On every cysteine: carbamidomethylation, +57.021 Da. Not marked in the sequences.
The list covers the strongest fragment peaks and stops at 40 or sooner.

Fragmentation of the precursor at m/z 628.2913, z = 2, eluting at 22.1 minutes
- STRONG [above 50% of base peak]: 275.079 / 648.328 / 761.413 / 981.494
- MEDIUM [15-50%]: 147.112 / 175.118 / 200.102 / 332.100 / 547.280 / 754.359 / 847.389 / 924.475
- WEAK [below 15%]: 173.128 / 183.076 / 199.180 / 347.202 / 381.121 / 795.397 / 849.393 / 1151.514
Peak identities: 175.118 [y1], 275.079 [b2], 332.100 [b3], 347.202 [y3], 381.121 [internal CGY], 547.280 [y5], 648.328 [y6], 761.413 [y7], 924.475 [y8], 981.494 [y9]
Best match: NCGYLTAETAR
Estimated probability: 99%
Modifications: only the fixed ones | Calculated mass: 1254.5663 Da | Error: +1.4 ppm | Cleavages seen: 7 of 10 | Observed mass: 1254.568 Da

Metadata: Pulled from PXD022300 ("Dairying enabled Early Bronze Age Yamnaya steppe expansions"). Conditions of this sample: organism: Homo sapiens; material: dental calculus (ancient). Peptides were produced with trypsin as the protease. The experiment used Q Exactive HF as its mass spectrometer.